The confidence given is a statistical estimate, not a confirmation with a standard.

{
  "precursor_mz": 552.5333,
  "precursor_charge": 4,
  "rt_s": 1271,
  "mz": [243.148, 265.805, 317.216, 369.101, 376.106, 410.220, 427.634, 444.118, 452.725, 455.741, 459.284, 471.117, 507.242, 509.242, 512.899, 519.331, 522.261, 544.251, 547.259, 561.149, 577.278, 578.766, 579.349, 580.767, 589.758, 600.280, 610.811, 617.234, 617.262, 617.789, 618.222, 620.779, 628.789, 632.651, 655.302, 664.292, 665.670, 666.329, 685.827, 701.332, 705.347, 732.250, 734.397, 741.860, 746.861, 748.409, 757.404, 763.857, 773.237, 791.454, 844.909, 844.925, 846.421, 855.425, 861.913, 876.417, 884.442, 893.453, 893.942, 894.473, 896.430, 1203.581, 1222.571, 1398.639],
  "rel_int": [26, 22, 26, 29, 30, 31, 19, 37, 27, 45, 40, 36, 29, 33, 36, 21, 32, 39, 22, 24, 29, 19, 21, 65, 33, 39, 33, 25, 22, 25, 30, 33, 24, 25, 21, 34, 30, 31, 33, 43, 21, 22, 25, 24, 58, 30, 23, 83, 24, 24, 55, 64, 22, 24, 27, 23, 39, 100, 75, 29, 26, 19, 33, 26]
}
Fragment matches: 317.22 -> y3 | 459.28 -> y5 | 876.42 -> y9 | 507.24 -> y10²⁺ | 746.86 -> y14²⁺ | 844.93 -> y16²⁺ | 893.45 -> y17²⁺ | 884.44 -> y17-H2O²⁺
Peptide: PVPQPPVPRPEHC[Carbamidomethyl]EGAAAGLK (highly likely)
Modifications: carbamidomethylation on C13 | Precursor mass error: -12.5 ppm | Bond coverage: 7 of 20 | Precursor neutral mass: 2206.104 Da | Residues whose order the peaks leave open: P1-Q4, P6-V7, P8-E11, C13-A16, G19-K21

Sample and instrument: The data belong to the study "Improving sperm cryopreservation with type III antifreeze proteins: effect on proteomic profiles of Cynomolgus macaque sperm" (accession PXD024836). Conditions of this sample: organism: Macaca fascicularis; material: sperm. Protease used: trypsin. These spectra were measured on timsTOF Pro.